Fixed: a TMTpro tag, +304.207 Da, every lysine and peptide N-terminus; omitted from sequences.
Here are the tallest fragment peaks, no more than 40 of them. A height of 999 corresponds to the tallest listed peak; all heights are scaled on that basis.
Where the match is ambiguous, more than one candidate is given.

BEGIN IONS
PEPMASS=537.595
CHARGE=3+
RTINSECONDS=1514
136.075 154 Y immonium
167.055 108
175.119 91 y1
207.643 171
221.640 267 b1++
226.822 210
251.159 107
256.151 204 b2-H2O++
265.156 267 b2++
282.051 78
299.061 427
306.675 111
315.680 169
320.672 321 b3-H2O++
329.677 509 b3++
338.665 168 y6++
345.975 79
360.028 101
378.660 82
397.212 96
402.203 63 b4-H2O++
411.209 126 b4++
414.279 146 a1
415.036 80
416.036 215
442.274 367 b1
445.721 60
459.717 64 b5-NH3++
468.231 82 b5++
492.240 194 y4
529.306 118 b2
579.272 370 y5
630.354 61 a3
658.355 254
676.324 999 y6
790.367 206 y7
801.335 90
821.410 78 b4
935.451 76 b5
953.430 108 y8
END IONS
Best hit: HSEYNPSSTER [near certain, 99%]
Monoisotopic mass: 1609.7657 Da; Bond coverage: 8 of 10; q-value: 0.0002; Precursor neutral mass: 1609.763 Da

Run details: Proteins were cut into peptides with trypsin. Mass spectrometer used: Orbitrap Fusion Lumos.